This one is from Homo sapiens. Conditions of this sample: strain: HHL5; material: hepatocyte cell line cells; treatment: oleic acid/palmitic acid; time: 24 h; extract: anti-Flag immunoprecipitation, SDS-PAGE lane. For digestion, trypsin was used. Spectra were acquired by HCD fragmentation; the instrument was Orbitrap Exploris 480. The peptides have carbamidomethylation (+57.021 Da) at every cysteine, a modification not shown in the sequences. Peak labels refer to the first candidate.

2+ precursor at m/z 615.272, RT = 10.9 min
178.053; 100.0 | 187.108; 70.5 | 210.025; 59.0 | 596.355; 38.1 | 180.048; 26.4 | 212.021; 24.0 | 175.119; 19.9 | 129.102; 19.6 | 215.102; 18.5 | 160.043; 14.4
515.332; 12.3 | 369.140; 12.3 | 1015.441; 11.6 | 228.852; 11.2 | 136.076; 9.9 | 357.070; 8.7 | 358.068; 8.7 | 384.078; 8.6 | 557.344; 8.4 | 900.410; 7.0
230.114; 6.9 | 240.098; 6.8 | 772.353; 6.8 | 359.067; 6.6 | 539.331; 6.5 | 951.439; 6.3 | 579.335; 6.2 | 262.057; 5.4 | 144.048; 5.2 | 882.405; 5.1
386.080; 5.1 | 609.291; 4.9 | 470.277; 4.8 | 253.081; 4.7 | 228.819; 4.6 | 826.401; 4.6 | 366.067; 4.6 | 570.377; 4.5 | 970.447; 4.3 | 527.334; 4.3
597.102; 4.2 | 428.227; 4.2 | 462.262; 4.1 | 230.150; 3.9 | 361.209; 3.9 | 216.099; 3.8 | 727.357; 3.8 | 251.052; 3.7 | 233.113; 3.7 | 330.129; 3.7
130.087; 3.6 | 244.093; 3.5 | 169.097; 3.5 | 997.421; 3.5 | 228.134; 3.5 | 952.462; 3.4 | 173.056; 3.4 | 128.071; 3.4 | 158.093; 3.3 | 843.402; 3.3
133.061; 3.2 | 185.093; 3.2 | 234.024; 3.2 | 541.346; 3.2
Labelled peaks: 233.113: y2, 361.209: y3, 462.262: y4, 609.291: y5, 772.353: y6, 843.402: y7, 900.410: y8, 1015.441: y9, 215.102: b2, 330.129: b3, 997.421: b9, 882.405: y8-H2O, 951.439: y9-CH4SO, 369.140: b4-H2O, 187.108: a2, 244.093: int. DGA, 136.076: immonium Y
Sequence: DVDGAYM[+15.9949]TKVD
How sure: 0.99
Modifications: oxidation on M7
Elemental formula: C51H80N12O21S
Calculated monoisotopic mass: 1228.5282 Da
Backbone bonds with an ion: 8 of 10
Residues the ladder does not order: D1-V2, V10-D11